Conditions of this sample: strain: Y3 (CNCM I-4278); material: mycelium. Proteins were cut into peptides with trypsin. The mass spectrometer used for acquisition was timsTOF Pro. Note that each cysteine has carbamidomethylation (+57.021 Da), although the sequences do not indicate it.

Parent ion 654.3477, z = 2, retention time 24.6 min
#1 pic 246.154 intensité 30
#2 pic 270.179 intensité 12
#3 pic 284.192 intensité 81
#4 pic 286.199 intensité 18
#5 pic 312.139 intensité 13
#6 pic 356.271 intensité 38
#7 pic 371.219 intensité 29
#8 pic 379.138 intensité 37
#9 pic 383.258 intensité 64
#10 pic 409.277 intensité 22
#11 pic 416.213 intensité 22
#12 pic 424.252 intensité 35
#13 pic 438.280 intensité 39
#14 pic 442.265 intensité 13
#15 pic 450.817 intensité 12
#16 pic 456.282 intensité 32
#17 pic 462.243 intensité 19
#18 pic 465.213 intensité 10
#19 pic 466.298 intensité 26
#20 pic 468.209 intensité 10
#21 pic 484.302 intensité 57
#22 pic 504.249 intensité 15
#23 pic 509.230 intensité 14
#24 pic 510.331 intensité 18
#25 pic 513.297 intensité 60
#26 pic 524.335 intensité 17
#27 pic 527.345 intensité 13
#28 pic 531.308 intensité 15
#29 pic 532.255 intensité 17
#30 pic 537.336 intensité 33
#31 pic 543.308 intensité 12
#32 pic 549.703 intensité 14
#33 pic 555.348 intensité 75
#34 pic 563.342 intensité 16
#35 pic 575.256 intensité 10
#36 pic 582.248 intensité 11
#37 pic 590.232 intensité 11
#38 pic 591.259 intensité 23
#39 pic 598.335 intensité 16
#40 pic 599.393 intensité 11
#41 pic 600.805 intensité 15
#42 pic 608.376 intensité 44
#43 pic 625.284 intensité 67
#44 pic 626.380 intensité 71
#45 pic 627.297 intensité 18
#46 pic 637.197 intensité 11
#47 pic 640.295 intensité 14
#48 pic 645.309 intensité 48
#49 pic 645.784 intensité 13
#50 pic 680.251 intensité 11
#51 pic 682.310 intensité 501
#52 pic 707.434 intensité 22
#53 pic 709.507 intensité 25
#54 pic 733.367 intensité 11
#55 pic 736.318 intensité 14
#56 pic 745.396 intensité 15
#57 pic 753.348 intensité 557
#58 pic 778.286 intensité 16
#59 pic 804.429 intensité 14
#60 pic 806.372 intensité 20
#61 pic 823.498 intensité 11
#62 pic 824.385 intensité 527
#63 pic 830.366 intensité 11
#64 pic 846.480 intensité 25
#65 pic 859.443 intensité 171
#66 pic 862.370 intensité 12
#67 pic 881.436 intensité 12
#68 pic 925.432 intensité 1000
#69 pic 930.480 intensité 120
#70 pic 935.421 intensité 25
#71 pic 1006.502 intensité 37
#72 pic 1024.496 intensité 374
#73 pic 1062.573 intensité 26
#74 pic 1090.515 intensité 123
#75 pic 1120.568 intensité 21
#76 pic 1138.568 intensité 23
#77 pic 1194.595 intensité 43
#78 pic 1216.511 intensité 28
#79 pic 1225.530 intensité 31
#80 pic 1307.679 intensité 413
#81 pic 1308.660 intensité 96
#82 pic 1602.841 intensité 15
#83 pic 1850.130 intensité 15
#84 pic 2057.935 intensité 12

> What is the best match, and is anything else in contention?
IGIVTAAGYTDAR
Match confidence: high, 99%

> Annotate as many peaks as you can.
y2	246.154
y5	625.284
y6	682.310
y7	753.348
y8	824.385
y9	925.432
y10	1024.496
y12	1194.595
b3	284.192
b4	383.258
b5	484.302
b6	555.348
b7	626.380
b9	846.480
y7-NH3	736.318
y8-H2O	806.372
y10-H2O	1006.502
y10-NH3^2+	504.249
y11-NH3	1120.568
b5-H2O	466.298
b6-H2O	537.336
b7-H2O	608.376
parent	1307.679
int. GIV	270.179
Another precursor seems to contribute: AFCAGGDVAELAK/2 at m/z 654.81, with b3 379.138, y5 531.308, y9 859.443, y10 930.480, y11 1090.515